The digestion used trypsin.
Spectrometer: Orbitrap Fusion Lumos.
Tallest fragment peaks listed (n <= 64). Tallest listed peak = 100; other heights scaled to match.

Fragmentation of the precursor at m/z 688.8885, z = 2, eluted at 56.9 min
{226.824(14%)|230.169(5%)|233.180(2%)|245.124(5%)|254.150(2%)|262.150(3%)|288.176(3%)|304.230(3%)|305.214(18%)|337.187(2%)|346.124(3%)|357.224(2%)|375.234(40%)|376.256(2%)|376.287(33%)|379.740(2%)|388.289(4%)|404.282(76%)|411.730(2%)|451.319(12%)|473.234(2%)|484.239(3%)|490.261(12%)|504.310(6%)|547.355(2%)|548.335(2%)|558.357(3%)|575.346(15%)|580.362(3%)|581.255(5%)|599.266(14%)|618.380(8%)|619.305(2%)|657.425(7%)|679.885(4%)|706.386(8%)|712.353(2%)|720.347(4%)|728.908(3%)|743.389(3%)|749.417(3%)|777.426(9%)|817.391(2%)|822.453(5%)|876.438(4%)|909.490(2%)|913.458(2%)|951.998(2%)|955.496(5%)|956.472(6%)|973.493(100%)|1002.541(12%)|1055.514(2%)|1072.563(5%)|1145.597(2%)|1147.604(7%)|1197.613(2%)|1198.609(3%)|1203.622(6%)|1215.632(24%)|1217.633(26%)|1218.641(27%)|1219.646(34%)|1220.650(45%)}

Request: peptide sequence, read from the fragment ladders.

The uncharged mass of the precursor at m/z 688.8885 (2+) is 1375.762 Da.

From the C-terminus, the y series, with water plus one proton (19.018) as its origin:
y2 262.150: +243.132 = maybe R + S; order not shown
y3 375.234: +113.084 = L/I
y4 490.261: +115.027 = D
y5 619.305: +129.044 = E
y6 720.347: +101.042 = T
y ion 876.438: +156.091 = maybe R, or G + V; order not shown
y ion 973.493: +97.055 = P
Subtracting the last y ion from MH+: 403.28 = V with the terminal +304.21

b series, reading in from the N-terminus, initial value a proton (1.007):
b1 404.282: +403.275 = V with the terminal +304.21
b3 558.357: +154.075 = maybe G + P; order not shown
b4 657.425: +99.068 = V
b ion 1002.541: +345.116 = a gap (residues unknown)
Step from the final b ion to the whole peptide (MH+ - H2O): 356.22 = a gap (residues unknown)

Joining the ladders at b 558.357 and y 876.438: 57.02 = G

Combined: (+304.21)-VPGVTEDL[gap 243.132]. These steps give only the mass of each gap. Leu and Ile weigh the same, so both are written L.

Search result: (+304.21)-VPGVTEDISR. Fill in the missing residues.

- SR: calculated 243.133, observed 243.132
Whole peptide: calculated 1375.763 Da, measured 1375.762.

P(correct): 99%
Assigned peaks: y2+ = 262.150 | y3+ = 375.234 | y4+ = 490.261 | y5+ = 619.305 | y6+ = 720.347 | y8+ = 876.438 | y9+ = 973.493 | b1+ = 404.282 | b3+ = 558.357 | b4+ = 657.425 | b7+ = 1002.541 | y2-NH3+ = 245.124 | y3-H2O+ = 357.224 | y4-NH3+ = 473.234 | y9-NH3+ = 956.472 | a1+ = 376.287 | p-H2O++ = 679.885 | PGV internal = 254.150 | TED internal = 346.124 | PGVTE internal = 484.239 | PGVTED internal = 599.266 | whole tag = 305.214